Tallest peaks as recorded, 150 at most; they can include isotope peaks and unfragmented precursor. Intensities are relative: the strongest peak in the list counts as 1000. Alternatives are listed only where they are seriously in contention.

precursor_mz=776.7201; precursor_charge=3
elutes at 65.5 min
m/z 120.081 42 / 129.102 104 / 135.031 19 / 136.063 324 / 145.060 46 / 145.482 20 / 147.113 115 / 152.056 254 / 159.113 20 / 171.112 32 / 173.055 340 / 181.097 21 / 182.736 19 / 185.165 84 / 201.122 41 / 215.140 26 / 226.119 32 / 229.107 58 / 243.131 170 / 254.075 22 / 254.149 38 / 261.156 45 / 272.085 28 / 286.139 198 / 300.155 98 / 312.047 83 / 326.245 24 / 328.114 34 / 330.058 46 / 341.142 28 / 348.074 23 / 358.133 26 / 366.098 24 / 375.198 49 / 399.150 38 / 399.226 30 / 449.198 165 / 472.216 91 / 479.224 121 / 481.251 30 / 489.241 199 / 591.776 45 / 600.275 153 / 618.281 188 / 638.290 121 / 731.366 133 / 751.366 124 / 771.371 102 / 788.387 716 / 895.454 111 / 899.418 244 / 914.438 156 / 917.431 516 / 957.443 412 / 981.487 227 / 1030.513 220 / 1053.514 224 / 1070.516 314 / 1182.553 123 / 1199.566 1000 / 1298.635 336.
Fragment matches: 147.113 y1 +K; 261.156 y2 +N; 375.198 y3 +N; 489.241 y4 +N; 618.281 y5 +E; 731.366 y6 +L; 788.387 y7 +G; 917.431 y8 +E; 1030.513 y9 +I; 173.055 b1 +[Carbamyl]-E; 286.139 b2 +L; 449.198 b3 +Y; 957.443 b8; 479.224 b8^2+; 1070.516 b9 +I; 1199.566 b10 +E; 1298.635 b11 +V; 129.102 y1-H2O; 472.216 y4-NH3; 600.275 y5-H2O; 899.418 y8-H2O; 591.776 b10-NH3^2+; 145.060 a1; 171.112 GI internal; 201.122 LS internal; 215.140 IE-CO internal; 243.131 IE internal; 300.155 GIE internal; 358.133 ENN internal
Top candidate: [Carbamyl]-ELYLSHNGIEVIEGLENNNK
Certainty: good, 90%
Organism: Homo sapiens

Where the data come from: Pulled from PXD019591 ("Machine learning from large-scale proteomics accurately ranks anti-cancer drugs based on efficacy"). Derived from Homo sapiens. Experimental condition: material: cancer cell line. The sample was digested using trypsin. Note that the instrument was Q Exactive Plus.